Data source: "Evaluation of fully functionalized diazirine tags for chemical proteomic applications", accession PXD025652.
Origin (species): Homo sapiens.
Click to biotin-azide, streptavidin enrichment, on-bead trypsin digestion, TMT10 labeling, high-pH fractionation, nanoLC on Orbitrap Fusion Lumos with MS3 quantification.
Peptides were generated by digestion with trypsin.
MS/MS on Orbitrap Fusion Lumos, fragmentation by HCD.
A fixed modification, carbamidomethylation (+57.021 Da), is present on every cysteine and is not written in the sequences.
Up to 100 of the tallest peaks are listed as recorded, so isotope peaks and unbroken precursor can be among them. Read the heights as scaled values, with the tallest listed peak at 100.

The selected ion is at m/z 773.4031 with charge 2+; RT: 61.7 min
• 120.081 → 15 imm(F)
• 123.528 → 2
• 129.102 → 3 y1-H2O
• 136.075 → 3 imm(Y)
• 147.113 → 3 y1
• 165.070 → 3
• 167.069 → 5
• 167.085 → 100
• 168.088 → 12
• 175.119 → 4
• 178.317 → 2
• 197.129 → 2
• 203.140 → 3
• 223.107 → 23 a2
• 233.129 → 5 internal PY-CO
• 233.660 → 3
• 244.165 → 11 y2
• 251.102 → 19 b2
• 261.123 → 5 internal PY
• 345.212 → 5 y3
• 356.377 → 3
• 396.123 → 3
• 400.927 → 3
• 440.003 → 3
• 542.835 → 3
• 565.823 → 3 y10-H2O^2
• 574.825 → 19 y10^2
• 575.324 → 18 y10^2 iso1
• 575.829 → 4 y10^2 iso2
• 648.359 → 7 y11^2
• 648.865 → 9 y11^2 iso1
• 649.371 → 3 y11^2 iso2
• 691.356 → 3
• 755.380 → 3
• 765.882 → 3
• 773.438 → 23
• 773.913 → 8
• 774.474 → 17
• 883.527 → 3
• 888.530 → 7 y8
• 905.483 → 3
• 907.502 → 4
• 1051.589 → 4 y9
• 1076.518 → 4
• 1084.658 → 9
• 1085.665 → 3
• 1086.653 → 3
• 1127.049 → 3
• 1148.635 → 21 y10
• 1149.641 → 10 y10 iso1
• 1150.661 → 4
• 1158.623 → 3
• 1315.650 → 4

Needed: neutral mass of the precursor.
Evaluating 2 × (m/z − 1.00728) gives 1544.792 Da.

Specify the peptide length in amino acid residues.
A total of 13 residues.

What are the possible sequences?
- SYFPYLM(ox)AVLTPK (prob. 99%)

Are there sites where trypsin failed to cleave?
None present.

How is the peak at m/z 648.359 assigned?
Ion: y11^2. m/z: 648.359. Corresponds to the last 11 residues (FPYLMAVLTPK), charge 2+.

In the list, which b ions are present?
b2.

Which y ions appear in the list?
y1, y2, y3, y8, y9, y10 and y11.